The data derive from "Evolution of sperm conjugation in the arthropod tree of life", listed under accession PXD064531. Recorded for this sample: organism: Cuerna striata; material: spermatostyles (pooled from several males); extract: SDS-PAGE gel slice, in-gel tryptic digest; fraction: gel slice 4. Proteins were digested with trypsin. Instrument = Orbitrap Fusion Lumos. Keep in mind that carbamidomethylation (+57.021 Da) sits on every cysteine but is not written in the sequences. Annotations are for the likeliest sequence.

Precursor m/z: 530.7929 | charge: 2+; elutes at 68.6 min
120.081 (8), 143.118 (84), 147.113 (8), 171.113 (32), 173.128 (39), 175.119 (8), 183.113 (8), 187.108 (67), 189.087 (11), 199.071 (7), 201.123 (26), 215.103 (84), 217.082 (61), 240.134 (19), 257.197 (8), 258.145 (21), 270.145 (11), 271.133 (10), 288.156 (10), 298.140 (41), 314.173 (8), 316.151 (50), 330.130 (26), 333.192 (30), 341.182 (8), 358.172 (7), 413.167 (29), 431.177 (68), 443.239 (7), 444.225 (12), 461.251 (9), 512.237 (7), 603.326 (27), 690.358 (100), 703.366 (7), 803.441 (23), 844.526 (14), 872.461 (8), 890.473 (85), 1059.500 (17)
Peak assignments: 690.36 (y6), 890.47 (y8), 143.12 (a2), 173.13 (int(IS-CO)), 171.11 (b2), 333.19 (y2), 603.33 (y5), 201.12 (int(IS)), 803.44 (y7), 258.15 (b3), 240.13 (b3-H2O), 444.23 (y3-NH3), 270.15 (int(SLS-H2O)), 288.16 (int(SLS)), 461.25 (y3), 872.46 (y8-H2O), 147.11 (y1), 183.11 (int(IS-H2O)), 443.24 (y3-H2O), 358.17 (int(SAAQ))
Suggested sequence: GISLSAAQWK
Conf.: confident, 99%
Alternatives: none found
Monoisotopic mass: 1059.5713 Da | Precursor error: -0.0 ppm | Matched intensity: 51% | Backbone bonds with an ion: 7 of 9 | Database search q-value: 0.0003 | Protein match: Transcriptional coactivator p15 (PC4) C-terminal domain-containing protein (g.15157, A0A1B6F020) | Residues: 77-86 | Residues the ladder does not order: G1-I2